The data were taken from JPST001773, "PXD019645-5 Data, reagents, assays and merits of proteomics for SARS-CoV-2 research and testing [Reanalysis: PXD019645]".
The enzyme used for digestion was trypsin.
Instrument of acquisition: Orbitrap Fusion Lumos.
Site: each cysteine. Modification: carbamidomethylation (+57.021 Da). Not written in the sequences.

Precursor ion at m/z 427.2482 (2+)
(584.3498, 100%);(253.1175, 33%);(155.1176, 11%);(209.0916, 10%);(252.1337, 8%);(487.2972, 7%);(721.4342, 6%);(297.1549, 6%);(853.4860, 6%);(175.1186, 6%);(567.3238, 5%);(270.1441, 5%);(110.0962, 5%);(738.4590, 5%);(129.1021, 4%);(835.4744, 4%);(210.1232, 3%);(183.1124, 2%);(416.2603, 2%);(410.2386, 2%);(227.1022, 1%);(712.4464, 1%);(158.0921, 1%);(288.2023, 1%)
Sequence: ATPPRPSK (prob. 0.60); else none of these (prob. 0.40)
Neutral mass: 852.482 Da
Fragment annotation:
| m/z | ion |
|---|---|
| 129.10 | y1-H2O |
| 252.13 | b3-H2O |
| 270.14 | b3 |
| 487.30 | y4 |
| 567.32 | y5-NH3 |
| 584.35 | y5 |
| 853.49 | prec |